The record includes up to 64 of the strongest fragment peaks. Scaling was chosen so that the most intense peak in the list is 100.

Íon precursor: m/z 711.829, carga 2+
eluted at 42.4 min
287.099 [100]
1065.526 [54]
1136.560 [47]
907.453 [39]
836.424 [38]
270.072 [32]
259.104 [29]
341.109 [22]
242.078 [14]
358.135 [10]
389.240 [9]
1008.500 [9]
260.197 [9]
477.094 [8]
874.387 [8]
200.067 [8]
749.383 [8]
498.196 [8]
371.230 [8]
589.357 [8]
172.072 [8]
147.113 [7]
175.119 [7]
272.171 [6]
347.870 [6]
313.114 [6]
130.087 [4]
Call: [+57.0215]-NDAGTASC[+57.0215]SIELK
Match confidence: favoured
Other possibilities: ND[+57.0215]AGTASC[+57.0215]SIELK - outside chance
Localization is not certain.
Observed mass: 1421.643 Da
Peak labels (first sequence): 130.087 y1-NH3; 147.113 y1; 172.072 b1; 259.104 a2; 260.197 y2; 270.072 b2-NH3; 287.099 b2; 341.109 b3-NH3; 358.135 b3; 371.230 y3-H2O; 389.240 y3; 498.196 b5-H2O; 589.357 y5; 749.383 y6; 836.424 y7; 907.453 y8; 1008.500 y9; 1065.526 y10; 1136.560 y11

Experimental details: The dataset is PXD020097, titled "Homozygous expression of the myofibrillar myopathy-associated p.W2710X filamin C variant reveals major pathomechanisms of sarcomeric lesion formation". The origin of the sample is Mus musculus. Protein cleavage by trypsin. Instrument for these spectra: Q Exactive.